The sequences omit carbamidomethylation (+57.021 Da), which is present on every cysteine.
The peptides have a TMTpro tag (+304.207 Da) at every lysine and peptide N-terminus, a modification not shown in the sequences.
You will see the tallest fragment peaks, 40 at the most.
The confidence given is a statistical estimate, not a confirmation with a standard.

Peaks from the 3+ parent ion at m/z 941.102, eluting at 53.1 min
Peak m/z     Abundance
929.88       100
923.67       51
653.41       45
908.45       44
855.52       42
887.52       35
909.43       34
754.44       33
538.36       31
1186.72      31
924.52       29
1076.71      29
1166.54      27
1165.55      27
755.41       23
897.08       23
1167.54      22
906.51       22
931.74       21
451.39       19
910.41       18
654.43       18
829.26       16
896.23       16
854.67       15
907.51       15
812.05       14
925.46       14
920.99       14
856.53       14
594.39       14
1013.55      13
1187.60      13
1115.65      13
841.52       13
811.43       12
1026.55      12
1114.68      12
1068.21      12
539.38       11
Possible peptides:
* CEGPCPCPTEQSTASTTDSK, probability 99%
Mods: only the fixed ones; Matched intensity: 37%; Bond coverage: 10 of 19; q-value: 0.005; From protein: SPARC/osteonectin, cwcv and kazal like domains proteoglycan 2 (Spock2, A0ABK0M3A9); Location: 176-195; Precursor neutral mass: 2820.284 Da; Order not fixed by the main ion series: C1-E2, G3-C5, P6-C7, P8-S12, A14-S15
What each peak is: 451.39 y1, 538.36 y2, 539.38 y2+i, 594.39 b2, 653.41 y3, 654.43 y3+i, 754.44 y4, 829.26 y13(2+), 854.67 b12(2+), 855.52 y5, 856.53 y5+i, 908.45 b5, 1013.55 y7, 1114.68 y8, 1165.55 b7

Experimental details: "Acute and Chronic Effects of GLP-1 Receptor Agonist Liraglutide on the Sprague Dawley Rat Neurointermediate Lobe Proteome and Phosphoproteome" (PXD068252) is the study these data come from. Sample from Rattus norvegicus. Experimental condition: material: neurointermediate lobe of pituitary; strain: Sprague Dawley; fraction: 12. Proteins were subjected to digestion with trypsin. Setup: Orbitrap Fusion Lumos, CID. Fragment m/z values are accurate only to about 0.5.